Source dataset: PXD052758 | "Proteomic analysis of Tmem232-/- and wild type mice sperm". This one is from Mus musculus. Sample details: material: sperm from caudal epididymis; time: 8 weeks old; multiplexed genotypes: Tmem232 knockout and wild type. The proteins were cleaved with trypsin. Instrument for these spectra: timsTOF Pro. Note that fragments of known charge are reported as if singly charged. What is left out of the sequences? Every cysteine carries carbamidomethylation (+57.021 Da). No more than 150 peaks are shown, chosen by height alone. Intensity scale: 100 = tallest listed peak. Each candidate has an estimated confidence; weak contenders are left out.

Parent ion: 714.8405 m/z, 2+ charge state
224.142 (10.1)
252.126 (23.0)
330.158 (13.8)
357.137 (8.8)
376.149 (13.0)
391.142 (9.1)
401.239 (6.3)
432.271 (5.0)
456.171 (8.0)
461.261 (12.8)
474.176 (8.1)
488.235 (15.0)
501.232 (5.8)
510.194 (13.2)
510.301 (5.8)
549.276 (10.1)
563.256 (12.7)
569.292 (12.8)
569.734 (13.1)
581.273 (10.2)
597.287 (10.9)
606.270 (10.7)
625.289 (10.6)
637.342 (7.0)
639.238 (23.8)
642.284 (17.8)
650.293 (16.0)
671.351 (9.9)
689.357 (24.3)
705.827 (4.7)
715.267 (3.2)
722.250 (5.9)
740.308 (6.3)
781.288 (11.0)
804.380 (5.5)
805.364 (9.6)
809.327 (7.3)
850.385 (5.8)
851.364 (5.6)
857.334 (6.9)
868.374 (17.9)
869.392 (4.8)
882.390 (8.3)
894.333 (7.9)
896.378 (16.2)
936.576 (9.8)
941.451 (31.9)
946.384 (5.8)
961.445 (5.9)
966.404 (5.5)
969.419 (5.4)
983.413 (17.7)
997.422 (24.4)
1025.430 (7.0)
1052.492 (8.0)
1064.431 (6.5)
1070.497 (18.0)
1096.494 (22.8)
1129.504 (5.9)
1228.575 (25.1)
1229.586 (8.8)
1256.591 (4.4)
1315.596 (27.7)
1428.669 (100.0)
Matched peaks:
b5: 488.235
EHDQ internal: 510.194
y10-NH3^2+: 606.270
b6: 625.289
y5-H2O: 671.351
y5: 689.357
p-H2O^2+: 705.827
b7: 740.308
y6: 804.380
b8-H2O: 850.385
b8-NH3: 851.364
b8: 868.374
y7: 941.451
b9: 997.422
y8-H2O: 1052.492
y8: 1070.497
b10: 1096.494
y10: 1228.575
y10 isotope: 1229.586
y11: 1315.596
p: 1428.669
Rank 1: LSSAEHDQEVWK
Probability correct: 99%
Theoretical neutral mass: 1427.6681 Da
Precursor error: -1.2 ppm
Bond coverage: 9 of 11
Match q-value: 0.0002
Protein: Thyroid hormone receptor interactor 11 (Trip11, B2RY51)
Protein positions: 322-333
Measured neutral mass: 1427.666 Da
Residues the ladder does not order: S3-A4, W11-K12